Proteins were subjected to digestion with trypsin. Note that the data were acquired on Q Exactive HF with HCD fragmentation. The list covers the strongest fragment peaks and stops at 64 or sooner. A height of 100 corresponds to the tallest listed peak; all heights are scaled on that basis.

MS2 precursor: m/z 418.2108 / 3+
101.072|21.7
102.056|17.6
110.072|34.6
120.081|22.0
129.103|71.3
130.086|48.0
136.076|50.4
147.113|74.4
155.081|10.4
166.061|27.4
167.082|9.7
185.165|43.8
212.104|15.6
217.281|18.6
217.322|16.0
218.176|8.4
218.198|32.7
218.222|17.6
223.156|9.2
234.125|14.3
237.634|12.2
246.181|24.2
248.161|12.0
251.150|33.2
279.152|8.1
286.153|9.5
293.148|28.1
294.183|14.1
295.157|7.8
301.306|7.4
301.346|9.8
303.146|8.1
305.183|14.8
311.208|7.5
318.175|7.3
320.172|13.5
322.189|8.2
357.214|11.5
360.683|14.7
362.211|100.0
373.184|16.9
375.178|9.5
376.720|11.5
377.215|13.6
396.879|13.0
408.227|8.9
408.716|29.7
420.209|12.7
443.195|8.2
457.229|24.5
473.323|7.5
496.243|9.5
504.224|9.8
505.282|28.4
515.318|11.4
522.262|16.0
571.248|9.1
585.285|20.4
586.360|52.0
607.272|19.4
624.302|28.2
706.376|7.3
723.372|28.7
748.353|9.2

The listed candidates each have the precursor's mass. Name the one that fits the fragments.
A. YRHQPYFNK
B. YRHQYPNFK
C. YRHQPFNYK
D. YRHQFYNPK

Select B (YRHQYPNFK). Count of matched b and y ions: 7 for A, 9 for B, 6 for C and 5 for D.

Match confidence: 99%
Fragment ions: 147.113 y(1); 129.103 y(1)-H2O; 136.076 Imm-Y; 130.086 y(1)-NH3; 110.072 Imm-H; 505.282 y(4); 293.148 b(4) 2+; 457.229 b(3); 120.081 Imm-F; 101.072 Imm-Q; 585.285 b(4); 294.183 y(2); 320.172 b(2); 748.353 b(5); 408.227 y(3); 303.146 b(2)-NH3